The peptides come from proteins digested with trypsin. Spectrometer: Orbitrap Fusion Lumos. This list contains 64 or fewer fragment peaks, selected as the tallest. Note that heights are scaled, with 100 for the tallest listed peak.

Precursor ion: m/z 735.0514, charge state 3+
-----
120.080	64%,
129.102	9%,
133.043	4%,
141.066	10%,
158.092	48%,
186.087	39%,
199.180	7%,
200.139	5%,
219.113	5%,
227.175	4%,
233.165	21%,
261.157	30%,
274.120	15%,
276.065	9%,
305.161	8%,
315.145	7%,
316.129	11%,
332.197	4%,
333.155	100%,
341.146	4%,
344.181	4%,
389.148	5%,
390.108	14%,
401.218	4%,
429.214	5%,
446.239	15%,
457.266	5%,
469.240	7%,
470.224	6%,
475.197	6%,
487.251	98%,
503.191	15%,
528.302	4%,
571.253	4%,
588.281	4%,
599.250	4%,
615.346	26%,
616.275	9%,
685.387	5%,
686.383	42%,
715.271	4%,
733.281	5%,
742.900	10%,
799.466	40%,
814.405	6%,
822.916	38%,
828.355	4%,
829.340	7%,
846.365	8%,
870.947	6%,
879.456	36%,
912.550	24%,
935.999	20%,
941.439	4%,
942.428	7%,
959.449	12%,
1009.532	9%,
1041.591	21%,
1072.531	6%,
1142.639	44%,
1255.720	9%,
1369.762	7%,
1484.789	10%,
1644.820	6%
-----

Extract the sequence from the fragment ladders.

For the precursor at m/z 735.0514 in charge state 3+, the neutral mass is 2202.132 Da.

Here is the y series, read from the C-terminus and starting from water plus a proton (19.018):
y2 261.157: +242.139 = possibly E + L/I, or K + N
y4 487.251: +226.094 = possibly E + P
y5 615.346: +128.095 = K
y6 686.383: +71.037 = A
y7 799.466: +113.083 = L/I
y8 912.550: +113.084 = L/I
y9 1041.591: +129.041 = E
y10 1142.639: +101.048 = T
y11 1255.720: +113.081 = L/I
y12 1369.762: +114.042 = N
y13 1484.789: +115.027 = D
y14 1644.820: +160.031 = C(+57.02)
Gap between the last y ion and the whole peptide (MH+): 558.32 = unidentified residues

In the b series, reading runs from the N-terminus and begins at a proton (1.007):
b2 186.087: +185.080 = possibly A + N, or G + Q
b3 333.155: +147.068 = F
b4 446.239: +113.084 = L/I

Between the cleavages of b 446.239 and y 1644.820, by the precursor mass: 113.09 = L/I

Putting the steps together: {185.080}FLLC[+57.0215]DNLTELLAK{226.094}{242.139}. This is not a full sequence. I and L are not distinguished.

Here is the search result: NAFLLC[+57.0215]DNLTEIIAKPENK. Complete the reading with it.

185.080 Da is NA, whose residues add up to 185.080.
226.094 Da is PE, whose residues add up to 226.095.
242.139 Da is NK, whose residues add up to 242.138.
Its calculated mass is 2202.135 Da, and the precursor gives 2202.132.

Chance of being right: 0.99
Identified fragments:
| m/z | ion |
|---|---|
| 261.157 | y(2) |
| 487.251 | y(4) |
| 615.346 | y(5) |
| 686.383 | y(6) |
| 799.466 | y(7) |
| 912.550 | y(8) |
| 1041.591 | y(9) |
| 1142.639 | y(10) |
| 1255.720 | y(11) |
| 1369.762 | y(12) |
| 685.387 | y(12)(2+) |
| 1484.789 | y(13) |
| 742.900 | y(13)(2+) |
| 1644.820 | y(14) |
| 822.916 | y(14)(2+) |
| 879.456 | y(15)(2+) |
| 935.999 | y(16)(2+) |
| 1009.532 | y(17)(2+) |
| 186.087 | b(2) |
| 333.155 | b(3) |
| 446.239 | b(4) |
| 129.102 | y(1)-H2O |
| 469.240 | y(4)-H2O |
| 470.224 | y(4)-NH3 |
| 814.405 | y(14)-NH3(2+) |
| 870.947 | y(15)-NH3(2+) |
| 315.145 | b(3)-H2O |
| 316.129 | b(3)-NH3 |
| 429.214 | b(4)-NH3 |
| 158.092 | a(2) |
| 305.161 | a(3) |
| 199.180 | int LL-CO |
| 200.139 | int AK |
| 219.113 | int AF |
| 227.175 | int LL |
| 274.120 | int LC[+57.0215] |
| 276.065 | int C[+57.0215]D |
| 332.197 | int AFL |
| 341.146 | int PEN |
| 344.181 | int LTE |
| 389.148 | int LC[+57.0215]D |
| 390.108 | int C[+57.0215]DN |
| 457.266 | int LTEI |
| 503.191 | int LC[+57.0215]DN |
| 120.080 | F immonium |
| 133.043 | C(cam) immonium |